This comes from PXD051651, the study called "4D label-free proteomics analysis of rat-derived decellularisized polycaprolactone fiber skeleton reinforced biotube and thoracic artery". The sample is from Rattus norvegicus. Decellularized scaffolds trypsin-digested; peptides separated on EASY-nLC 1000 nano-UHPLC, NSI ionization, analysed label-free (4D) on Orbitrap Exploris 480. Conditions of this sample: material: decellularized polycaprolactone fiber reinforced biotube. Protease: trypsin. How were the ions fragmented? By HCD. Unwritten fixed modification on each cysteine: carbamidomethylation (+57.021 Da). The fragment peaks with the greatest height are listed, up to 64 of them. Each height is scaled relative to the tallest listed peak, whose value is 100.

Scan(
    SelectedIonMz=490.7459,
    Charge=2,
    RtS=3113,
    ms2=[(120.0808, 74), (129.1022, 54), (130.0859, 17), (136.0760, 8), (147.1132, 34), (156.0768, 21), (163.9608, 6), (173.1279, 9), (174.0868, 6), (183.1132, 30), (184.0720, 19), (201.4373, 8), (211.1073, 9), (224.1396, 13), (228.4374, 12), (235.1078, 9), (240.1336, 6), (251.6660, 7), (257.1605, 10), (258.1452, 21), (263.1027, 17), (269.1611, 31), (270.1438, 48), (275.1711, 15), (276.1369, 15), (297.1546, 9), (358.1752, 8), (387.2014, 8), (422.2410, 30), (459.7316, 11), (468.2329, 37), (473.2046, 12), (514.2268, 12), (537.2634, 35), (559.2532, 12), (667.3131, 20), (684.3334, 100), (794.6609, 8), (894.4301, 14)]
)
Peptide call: NS(-h2o)LFDFQK - good
Elemental formula: C46H65N11O13
Mass error: +0.9 ppm
Source protein: Fibrinogen alpha chain (Fga, P06399)
Measured neutral mass: 979.477 Da
What each peak is: 120.08 = immonium F, 129.10 = y1-H2O, 130.09 = y1-NH3, 147.11 = y1, 156.08 = a2, 183.11 = int. S(-h2o)L, 184.07 = b2, 235.11 = int. FD-CO, 257.16 = y2-H2O, 258.15 = y2-NH3, 263.10 = int. FD, 269.16 = a3, 275.17 = y2, 276.14 = int. FQ, 297.15 = b3, 422.24 = y3, 537.26 = y4, 559.25 = b5, 667.31 = y5-NH3, 684.33 = y5